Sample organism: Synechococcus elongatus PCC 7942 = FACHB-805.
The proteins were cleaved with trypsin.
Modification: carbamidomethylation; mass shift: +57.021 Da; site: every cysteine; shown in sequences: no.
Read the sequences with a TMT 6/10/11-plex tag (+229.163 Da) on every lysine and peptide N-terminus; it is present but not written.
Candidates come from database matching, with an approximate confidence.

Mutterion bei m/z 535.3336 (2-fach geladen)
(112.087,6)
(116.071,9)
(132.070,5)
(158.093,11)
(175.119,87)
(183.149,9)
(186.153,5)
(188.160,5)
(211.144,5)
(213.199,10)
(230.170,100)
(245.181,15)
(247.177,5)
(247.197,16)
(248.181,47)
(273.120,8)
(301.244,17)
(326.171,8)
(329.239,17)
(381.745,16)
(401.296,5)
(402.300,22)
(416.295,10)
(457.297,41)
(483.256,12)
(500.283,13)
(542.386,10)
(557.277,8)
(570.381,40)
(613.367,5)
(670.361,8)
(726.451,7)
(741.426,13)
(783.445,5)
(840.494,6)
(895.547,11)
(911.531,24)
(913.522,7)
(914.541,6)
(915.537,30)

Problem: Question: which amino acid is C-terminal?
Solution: Residue: arginine (R).

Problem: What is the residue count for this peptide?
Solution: 7 amino acid residues.

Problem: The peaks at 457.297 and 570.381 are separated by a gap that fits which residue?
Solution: The distance between the peaks is 113.084, which fits the residue mass of leucine or isoleucine (L/I), 113.084.

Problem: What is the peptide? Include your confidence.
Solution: {"VQLPIDR": "very high, 99%"}

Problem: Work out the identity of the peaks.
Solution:
y1 +R 175.12
y4 +PID 500.28
y5 +L 613.37
y6 +Q 741.43
b1 +V 329.24
b2 +Q 457.30
b3 +L 570.38
b6 +PID 895.55
y1-NH3 158.09
y2-NH3 273.12
y4-NH3 483.26
a1 301.24
a3 542.39
int LP-CO 183.15
int LP 211.14
int PID 326.17
R-NH3 immonium 112.09
cleaved tag 230.17

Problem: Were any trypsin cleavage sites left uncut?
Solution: Missed sites: 0.

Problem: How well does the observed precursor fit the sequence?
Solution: Calculated m/z: 535.3320; error: +3.0 ppm.